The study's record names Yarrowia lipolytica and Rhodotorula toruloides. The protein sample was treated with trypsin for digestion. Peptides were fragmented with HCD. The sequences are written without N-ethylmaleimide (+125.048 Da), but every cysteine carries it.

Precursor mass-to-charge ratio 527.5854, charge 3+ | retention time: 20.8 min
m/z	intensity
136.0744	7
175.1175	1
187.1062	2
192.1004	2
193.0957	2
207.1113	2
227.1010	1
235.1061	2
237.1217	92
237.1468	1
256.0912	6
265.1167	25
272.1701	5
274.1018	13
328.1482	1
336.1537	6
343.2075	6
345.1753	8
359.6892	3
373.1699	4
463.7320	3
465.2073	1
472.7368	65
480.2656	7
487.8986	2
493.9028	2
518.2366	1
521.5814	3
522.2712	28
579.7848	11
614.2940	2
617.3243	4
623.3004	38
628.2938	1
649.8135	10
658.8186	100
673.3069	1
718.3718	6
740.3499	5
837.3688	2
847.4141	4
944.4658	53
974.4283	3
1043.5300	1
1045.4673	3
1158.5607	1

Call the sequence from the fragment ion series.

Since the precursor at m/z 527.5854 has charge 3+, its neutral mass is 1579.734 Da.

Start at 19.018 (water plus a proton) and follow the y series from the C-terminus:
y1 175.1175: +156.0997 = R
y2 272.1701: +97.0526 = P
y3 343.2075: +71.0374 = A
y4 480.2656: +137.0581 = H
y5 617.3243: +137.0587 = H
y6 718.3718: +101.0475 = T
y7 847.4141: +129.0423 = E
y8 944.4658: +97.0517 = P
y9 1043.5300: +99.0642 = V
y10 1158.5607: +115.0307 = D
Subtracting the last y ion from MH+: 422.18 = a gap, left open

With a proton (1.007) as the starting point, the b ladder from the N-terminus reads:
b2 265.1167: +264.1094 = tentatively T + Y, order unknown
b3 336.1537: +71.0370 = A

Across the two ladders, b 336.1537 to the complement of y 1158.5607: 87.03 = S

From these steps alone: [gap 264.1094]ASDVPETHHAPR.

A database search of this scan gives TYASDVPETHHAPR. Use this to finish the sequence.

264.1094 Da is TY, whose residues add up to 264.111.
The whole peptide comes to 1579.738 Da, against 1579.734 measured.

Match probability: 99%
Fragment annotation:
  136.0744 imm(Y)
  175.1175 y1
  207.1113 int. YA-CO
  227.1010 int. PE
  235.1061 int. YA
  237.1217 a2
  256.0912 int. ASD-H2O
  265.1167 b2
  272.1701 y2
  274.1018 int. ASD
  328.1482 int. PET
  336.1537 b3
  343.2075 y3
  359.6892 y6++
  373.1699 int. ASDV
  463.7320 y8-H2O++
  465.2073 int. PETH
  472.7368 y8++
  480.2656 y4
  493.9028 y13+++
  521.5814 precursor-H2O+++
  522.2712 y9++
  579.7848 y10++
  614.2940 y11-H2O++
  617.3243 y5
  623.3004 y11++
  649.8135 y12-H2O++
  658.8186 y12++
  673.3069 int. PETHHA
  718.3718 y6
  740.3499 y13++
  847.4141 y7
  944.4658 y8
  1043.5300 y9
  1158.5607 y10